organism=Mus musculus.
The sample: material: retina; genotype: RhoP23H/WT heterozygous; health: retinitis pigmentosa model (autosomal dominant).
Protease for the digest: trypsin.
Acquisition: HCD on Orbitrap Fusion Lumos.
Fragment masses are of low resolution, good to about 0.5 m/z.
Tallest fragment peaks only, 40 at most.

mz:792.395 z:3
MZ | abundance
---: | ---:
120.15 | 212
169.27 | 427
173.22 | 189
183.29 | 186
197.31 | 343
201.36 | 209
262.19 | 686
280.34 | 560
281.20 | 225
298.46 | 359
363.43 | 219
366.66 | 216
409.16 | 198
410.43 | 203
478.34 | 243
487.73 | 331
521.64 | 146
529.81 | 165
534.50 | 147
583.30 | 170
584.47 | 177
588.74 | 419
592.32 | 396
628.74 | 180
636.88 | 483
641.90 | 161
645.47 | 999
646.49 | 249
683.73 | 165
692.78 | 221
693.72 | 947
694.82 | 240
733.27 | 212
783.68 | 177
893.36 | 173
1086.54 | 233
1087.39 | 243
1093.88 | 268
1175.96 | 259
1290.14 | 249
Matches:
#1 EIYFHGEPIPVTVTVTNN(deam)TDK (medium)
#2 EIYFHGEPIPVTVTVTN(deam)NTDK (very low)
These differ only in where the modification sits.
Protein match: S-arrestin (Sag, P20443)
Position in protein: 213-233
Measured neutral mass: 2374.163 Da
Assigned peaks (best match): imm(F) = 120.15, y2 = 262.19, y3 = 363.43, y4 = 478.34, y5 = 592.32, b11++ = 641.90, y12++ = 645.47, b12-H2O++ = 683.73, b12++ = 692.78, y6 = 693.72, y6 iso1 = 694.82, b13-H2O++ = 733.27, b14-H2O++ = 783.68, b9 = 1086.54, y10 = 1093.88